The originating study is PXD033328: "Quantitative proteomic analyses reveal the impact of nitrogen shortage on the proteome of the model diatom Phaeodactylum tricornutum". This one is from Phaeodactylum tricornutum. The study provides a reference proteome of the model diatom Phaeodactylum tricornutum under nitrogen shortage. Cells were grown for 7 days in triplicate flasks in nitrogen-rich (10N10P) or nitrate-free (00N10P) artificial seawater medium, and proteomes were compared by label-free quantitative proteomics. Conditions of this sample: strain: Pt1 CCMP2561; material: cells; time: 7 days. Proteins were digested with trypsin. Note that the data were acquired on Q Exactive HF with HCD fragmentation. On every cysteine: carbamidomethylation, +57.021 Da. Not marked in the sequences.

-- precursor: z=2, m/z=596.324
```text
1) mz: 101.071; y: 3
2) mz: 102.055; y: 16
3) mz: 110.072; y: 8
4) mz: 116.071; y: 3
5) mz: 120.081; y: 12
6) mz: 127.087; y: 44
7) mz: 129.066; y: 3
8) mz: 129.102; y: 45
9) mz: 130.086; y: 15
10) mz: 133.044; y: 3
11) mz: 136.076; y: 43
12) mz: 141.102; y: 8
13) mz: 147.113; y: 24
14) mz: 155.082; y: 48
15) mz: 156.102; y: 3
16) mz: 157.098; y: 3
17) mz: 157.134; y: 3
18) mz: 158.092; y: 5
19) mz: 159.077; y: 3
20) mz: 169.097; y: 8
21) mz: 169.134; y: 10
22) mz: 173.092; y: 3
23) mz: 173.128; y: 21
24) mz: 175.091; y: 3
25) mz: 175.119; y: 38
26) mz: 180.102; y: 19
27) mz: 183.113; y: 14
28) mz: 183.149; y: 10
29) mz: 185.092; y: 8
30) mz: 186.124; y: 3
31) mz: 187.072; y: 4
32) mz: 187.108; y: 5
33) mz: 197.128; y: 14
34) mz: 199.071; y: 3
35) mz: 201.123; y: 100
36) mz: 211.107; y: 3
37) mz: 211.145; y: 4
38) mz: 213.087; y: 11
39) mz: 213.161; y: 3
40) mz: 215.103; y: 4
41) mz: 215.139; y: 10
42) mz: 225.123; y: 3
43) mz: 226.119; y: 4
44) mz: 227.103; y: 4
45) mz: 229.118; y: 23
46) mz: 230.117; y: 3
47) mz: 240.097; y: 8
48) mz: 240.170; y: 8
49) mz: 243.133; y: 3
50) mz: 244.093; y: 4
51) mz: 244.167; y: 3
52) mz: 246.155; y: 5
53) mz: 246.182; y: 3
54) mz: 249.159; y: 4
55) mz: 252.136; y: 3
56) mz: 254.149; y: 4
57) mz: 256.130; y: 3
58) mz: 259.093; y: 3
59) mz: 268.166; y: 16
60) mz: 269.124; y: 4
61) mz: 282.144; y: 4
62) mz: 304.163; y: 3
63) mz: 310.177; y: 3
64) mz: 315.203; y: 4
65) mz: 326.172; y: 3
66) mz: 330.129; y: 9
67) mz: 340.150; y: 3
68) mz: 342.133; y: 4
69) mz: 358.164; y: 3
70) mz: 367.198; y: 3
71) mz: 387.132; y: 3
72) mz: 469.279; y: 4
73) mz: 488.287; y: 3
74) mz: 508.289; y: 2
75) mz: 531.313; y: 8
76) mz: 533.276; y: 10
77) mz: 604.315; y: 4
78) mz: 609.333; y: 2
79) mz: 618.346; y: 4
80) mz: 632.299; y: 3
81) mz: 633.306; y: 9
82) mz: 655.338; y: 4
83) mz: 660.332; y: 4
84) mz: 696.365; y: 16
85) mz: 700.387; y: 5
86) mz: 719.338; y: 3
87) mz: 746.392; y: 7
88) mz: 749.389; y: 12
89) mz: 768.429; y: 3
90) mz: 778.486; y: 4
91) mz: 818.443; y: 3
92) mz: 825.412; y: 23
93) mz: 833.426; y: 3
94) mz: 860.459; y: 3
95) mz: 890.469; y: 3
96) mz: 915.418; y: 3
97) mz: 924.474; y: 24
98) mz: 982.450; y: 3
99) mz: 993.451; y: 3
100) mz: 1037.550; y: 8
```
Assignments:
- 175.12: y1
- 508.29: y4
- 609.33: y5
- 696.37: y6
- 825.41: y7
- 924.47: y8
- 1037.55: y9
- 155.08: b2
- 268.17: b3
- 158.09: y1-NH3
- 127.09: a2
- 240.17: a3
- 102.06: immonium E
- 136.08: immonium Y
Putative peptide: GPIVESTYAVR
Confidence: very strong
Modified residues: none | Theoretical neutral mass: 1190.6295 Da | Matched intensity: 32% | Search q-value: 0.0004 | Protein match: Uncharacterized protein (PTTT1_LOCUS7211, A0A8J9S3D6) | Position in protein: 202-212 | Species: Phaeodactylum tricornutum | Measured neutral mass: 1190.633 Da | Order not shown by the fragments: G1-P2, Y8-V10